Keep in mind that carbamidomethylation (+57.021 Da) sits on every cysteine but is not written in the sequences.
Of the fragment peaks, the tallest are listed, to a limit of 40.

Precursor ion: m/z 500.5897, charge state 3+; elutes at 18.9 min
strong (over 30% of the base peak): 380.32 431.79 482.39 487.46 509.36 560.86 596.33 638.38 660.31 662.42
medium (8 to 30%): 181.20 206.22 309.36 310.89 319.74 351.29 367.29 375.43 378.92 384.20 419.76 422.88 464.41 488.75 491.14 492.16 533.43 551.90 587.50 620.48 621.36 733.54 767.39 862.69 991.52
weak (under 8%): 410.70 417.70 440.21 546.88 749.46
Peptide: R[+6.0201]QLEEAEEEAQR[+6.0201] (confidence 99%)
Mods: a heavy SILAC label on R1 and a heavy SILAC label on R12
Chemical formula: C47[13C]12H98N20O25
Theoretical neutral mass: 1498.7415 Da
Precursor error: +3.9 ppm
Intensity explained: 77%
Protein: Myosin-9 (Myh9, Q8VDD5)
Location: 1877-1888
Fragment ions: {"560.86": "b9++", "431.79": "b7++", "660.31": "b11++", "638.38": "y5", "596.33": "b10++", "380.32": "y3", "487.46": "b8-H2O++", "509.36": "y4", "662.42": "b5", "733.54": "b6", "309.36": "y2", "367.29": "b6++", "767.39": "y6", "422.88": "b7-H2O++", "181.20": "y1", "551.90": "b9-H2O++", "533.43": "b4", "319.74": "y5++", "375.43": "y6-H2O++", "384.20": "y6++", "620.48": "y5-H2O", "419.76": "y7++", "991.52": "b8", "587.50": "b10-H2O++", "410.70": "y7-H2O++", "749.46": "y6-H2O"}

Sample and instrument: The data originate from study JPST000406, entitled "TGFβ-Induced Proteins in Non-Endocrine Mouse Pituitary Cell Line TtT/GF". The sample was taken from Mus musculus. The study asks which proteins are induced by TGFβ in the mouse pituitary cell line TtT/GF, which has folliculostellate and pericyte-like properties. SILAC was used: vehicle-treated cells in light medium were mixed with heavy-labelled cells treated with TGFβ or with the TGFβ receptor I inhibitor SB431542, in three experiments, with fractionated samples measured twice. Recorded for this sample: strain: TtT/GF; material: cultured cells; silac mix: vehicle (light) and TGFβ (heavy); fraction: fraction 3. Proteolytic enzyme: trypsin. Acquisition was done on LTQ Orbitrap. Expect fragment mass errors of up to 0.5 m/z.